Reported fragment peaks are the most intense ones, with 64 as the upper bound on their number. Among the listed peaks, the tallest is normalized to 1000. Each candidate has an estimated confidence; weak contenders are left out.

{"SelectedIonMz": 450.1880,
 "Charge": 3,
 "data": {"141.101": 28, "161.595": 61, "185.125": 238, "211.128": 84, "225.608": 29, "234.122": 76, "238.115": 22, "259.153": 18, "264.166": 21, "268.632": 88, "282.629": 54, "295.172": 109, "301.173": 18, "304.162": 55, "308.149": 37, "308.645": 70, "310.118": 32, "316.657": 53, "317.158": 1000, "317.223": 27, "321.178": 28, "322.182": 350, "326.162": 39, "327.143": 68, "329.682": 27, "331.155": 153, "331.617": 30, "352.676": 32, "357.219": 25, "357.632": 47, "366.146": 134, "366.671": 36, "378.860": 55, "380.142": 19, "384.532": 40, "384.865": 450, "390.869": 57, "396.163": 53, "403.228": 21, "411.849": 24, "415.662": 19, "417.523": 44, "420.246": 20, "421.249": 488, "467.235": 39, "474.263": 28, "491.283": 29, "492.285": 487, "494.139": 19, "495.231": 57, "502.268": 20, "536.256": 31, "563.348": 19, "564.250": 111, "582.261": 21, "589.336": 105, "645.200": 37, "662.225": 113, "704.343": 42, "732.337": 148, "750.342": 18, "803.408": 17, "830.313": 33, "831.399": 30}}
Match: C[Carbamidomethyl]R[Label:13C(6)15N(4)]S[Phospho]VS[Phospho]PAVHR[Label:13C(6)15N(4)]
Reliability: high
Also possible: none close
Mods: carbamidomethylation on C1, a heavy SILAC label on R2, phosphorylation on S3, phosphorylation on S5 and a heavy SILAC label on R10
Theoretical neutral mass: 1347.5423 Da
Mass error: -0.1 ppm
Protein match: DNA-binding protein RFX7 (RFX7, Q2KHR2)
Organism: Homo sapiens
Measured neutral mass: 1347.542 Da
Stretches of unproven order: C1-R2, V4-S5
Peak labels: 161.595 is y2(2+); 185.125 is y1; 211.128 is y3(2+); 295.172 is y5(2+); 310.118 is b2-NH3; 322.182 is y2; 327.143 is b2; 329.682 is y6-H3PO4(2+); 331.617 is b5-H3PO4(2+); 380.142 is b6-H3PO4(2+); 396.163 is b3-H3PO4; 415.662 is b7-H3PO4(2+); 417.523 is parent-H3PO4(3+); 421.249 is y3; 492.285 is y4; 494.139 is b3; 495.231 is b4-H3PO4; 589.336 is y5; 662.225 is b5-H3PO4; 830.313 is b7-H3PO4

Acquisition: Species of origin: Homo sapiens. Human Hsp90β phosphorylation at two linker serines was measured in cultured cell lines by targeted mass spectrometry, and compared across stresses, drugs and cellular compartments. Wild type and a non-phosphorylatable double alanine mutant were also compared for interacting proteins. Mass spectrometer: Orbitrap Fusion.